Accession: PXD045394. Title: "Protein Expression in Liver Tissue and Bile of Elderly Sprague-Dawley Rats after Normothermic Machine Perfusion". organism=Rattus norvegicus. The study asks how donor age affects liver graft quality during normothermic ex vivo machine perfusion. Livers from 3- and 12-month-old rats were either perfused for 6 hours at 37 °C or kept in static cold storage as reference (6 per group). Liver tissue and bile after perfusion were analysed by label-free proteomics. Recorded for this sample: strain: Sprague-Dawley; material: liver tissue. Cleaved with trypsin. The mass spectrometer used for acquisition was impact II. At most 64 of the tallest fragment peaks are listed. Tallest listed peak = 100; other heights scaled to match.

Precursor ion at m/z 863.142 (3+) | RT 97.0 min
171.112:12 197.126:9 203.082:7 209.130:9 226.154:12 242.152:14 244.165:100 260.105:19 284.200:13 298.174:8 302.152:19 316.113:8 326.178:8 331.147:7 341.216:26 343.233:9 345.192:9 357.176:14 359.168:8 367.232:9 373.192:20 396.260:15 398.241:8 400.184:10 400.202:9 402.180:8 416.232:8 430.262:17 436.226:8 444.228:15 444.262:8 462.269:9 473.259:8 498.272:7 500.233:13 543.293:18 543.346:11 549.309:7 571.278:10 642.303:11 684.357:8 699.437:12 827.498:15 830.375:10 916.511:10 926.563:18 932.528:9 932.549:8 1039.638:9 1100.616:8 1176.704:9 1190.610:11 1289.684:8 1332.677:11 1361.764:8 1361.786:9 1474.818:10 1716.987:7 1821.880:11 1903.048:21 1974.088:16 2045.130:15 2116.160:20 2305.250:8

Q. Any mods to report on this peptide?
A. None.

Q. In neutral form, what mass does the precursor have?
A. The neutral mass is 2586.404 Da, from (m/z − 1.00728) × 3.

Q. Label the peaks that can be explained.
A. 171.112 is b2, 197.126 is int(VP), 203.082 is int(MA), 226.154 is y2-H2O, 244.165 is y2, 260.105 is int(GMA), 284.200 is b3, 302.152 is int(LGM), 316.113 is int(ADE), 341.216 is b4, 343.233 is y3, 398.241 is int(LVQG), 430.262 is y4, 436.226 is int(LGQH), 543.293 is b6, 543.346 is y5, 699.437 is y7, 827.498 is y8, 916.511 is y17²⁺, 926.563 is y9, 1039.638 is y10, 1176.704 is y11, 1361.786 is y13, 1716.987 is y16, 1903.048 is y18, 1974.088 is y19, 2045.130 is y20, 2116.160 is y21

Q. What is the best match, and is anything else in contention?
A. AVLGMAAAADELLGQHLVQGVISVPK, 99%

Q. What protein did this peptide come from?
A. Glycerate kinase (Glyctk, Q0VGK3), residues 89 to 114.

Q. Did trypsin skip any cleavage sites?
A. There are none.

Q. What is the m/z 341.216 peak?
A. m/z 341.216 is b4: the first 4 residues (AVLG), charge 1+.